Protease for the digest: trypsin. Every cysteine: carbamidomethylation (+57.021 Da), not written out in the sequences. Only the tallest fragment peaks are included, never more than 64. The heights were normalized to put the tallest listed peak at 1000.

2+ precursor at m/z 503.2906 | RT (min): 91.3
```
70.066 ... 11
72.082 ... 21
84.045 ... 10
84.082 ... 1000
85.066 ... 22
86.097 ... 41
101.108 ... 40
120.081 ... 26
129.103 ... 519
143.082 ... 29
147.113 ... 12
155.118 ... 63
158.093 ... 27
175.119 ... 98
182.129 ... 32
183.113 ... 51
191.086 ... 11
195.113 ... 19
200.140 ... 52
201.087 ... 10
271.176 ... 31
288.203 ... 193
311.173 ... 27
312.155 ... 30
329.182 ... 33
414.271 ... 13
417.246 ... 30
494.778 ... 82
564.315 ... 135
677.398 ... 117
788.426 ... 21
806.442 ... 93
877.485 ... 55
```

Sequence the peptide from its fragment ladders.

For the precursor at m/z 503.2906 in charge state 2+, the neutral mass is 1004.567 Da.

From a start of water plus a proton (19.018), the y ions read from the C-terminal end:
y1 175.119: +156.101 = R
y2 288.203: +113.084 = L/I
y3 417.246: +129.043 = E
y4 564.315: +147.069 = F
y5 677.398: +113.083 = L/I
y6 806.442: +129.044 = E
y7 877.485: +71.043 = A
How far from the last y ion to MH+? 128.09 = K

From a start of one proton (1.007), the b ions read from the N-terminal end:
b2 200.140: +199.133 = possibly A + K (order not shown)
b3 329.182: +129.042 = E

So the match is KAELFELR, and its mass works out to 1004.565 Da. The masses do not tell L from I, so that choice is not read from the ladders.

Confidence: 0.99
Peak assignments: 84.045 -> Imm-E-H2O, 84.082 -> Imm-K-NH3, 86.097 -> Imm-L/I, 101.108 -> a1, 120.081 -> Imm-F, 158.093 -> y1-NH3, 175.119 -> y1, 182.129 -> b2-H2O, 183.113 -> b2-NH3, 200.140 -> b2, 201.087 -> internal AE, 271.176 -> y2-NH3, 288.203 -> y2, 311.173 -> b3-H2O, 312.155 -> b3-NH3, 329.182 -> b3, 417.246 -> y3, 494.778 -> prec-NH3^2+, 564.315 -> y4, 677.398 -> y5, 788.426 -> y6-H2O, 806.442 -> y6, 877.485 -> y7